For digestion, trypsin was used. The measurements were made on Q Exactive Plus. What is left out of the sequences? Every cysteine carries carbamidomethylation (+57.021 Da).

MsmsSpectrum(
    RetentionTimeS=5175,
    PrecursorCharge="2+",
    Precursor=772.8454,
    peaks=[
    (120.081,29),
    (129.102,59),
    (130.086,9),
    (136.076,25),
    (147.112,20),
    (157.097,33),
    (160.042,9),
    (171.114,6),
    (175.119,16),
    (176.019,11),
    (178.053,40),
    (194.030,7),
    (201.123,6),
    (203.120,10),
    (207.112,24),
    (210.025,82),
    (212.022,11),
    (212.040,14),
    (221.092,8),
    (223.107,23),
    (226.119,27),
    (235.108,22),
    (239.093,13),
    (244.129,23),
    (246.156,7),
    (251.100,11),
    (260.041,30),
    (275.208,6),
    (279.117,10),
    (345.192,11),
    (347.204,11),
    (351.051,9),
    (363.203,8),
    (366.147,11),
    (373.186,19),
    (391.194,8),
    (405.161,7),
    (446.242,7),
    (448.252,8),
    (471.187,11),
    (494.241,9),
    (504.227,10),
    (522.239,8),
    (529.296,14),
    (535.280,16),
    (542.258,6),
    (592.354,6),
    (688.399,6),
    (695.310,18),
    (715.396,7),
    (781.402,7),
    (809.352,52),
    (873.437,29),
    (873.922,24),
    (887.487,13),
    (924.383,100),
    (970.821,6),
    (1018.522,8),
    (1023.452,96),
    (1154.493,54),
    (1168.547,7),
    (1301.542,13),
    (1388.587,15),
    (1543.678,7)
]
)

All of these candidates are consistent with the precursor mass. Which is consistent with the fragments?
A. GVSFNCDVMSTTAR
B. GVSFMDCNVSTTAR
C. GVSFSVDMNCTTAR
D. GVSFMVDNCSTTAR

D
Matched ions (b and y): 11 for A, 13 for B, 10 for C and 16 for D.

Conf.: very high
Annotated peaks: 120.08 = Imm-F, 129.10 = a2, 157.10 = b2, 175.12 = y1, 207.11 = SF-CO internal, 226.12 = b3-H2O, 235.11 = SF internal, 244.13 = b3, 246.16 = y2, 279.12 = FM internal, 347.20 = y3, 363.20 = a4, 366.15 = SFM internal, 373.19 = b4-H2O, 391.19 = b4, 448.25 = y4, 494.24 = a5, 504.23 = b5-H2O, 522.24 = b5, 535.28 = y5, 695.31 = y6, 809.35 = y7, 924.38 = y8, 1023.45 = y9, 1154.49 = y10, 1301.54 = y11, 1388.59 = y12